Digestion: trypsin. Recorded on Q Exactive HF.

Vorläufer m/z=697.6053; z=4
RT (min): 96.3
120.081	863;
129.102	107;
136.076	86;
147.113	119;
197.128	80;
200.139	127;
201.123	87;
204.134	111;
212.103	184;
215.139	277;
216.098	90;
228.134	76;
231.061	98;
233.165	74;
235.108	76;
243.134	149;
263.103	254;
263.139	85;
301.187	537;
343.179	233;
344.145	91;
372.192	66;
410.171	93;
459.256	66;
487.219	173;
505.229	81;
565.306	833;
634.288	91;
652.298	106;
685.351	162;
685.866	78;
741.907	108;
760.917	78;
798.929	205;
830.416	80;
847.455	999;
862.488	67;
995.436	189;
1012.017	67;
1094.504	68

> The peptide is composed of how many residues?
Residue count: 25.

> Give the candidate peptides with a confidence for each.
EIFDFIDDVPNLVRPANFPEGTPGK
How sure: 0.99

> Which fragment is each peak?
* 147.113 = y1
* 204.134 = y2
* 301.187 = y3
* 459.256 = y5
* 685.351 = y7
* 343.179 = y7++
* 741.907 = y14++
* 798.929 = y15++
* 847.455 = y16++
* 565.306 = y16+++
* 1012.017 = y19++
* 243.134 = b2
* 505.229 = b4
* 652.298 = b5
* 995.436 = b8
* 1094.504 = b9
* 129.102 = y1-H2O
* 372.192 = b3-H2O
* 487.219 = b4-H2O
* 634.288 = b5-H2O
* 215.139 = a2
* 197.128 = int(VP)
* 200.139 = int(NL-CO)
* 212.103 = int(PN)
* 228.134 = int(NL)
* 231.061 = int(DD)
* 235.108 = int(FD-CO)
* 263.103 = int(FD)
* 344.145 = int(IDD)
* 410.171 = int(FDF)
* 120.081 = immonium F

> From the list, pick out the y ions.
y1, y2, y3, y5, y7, y14, y15, y16 and y19.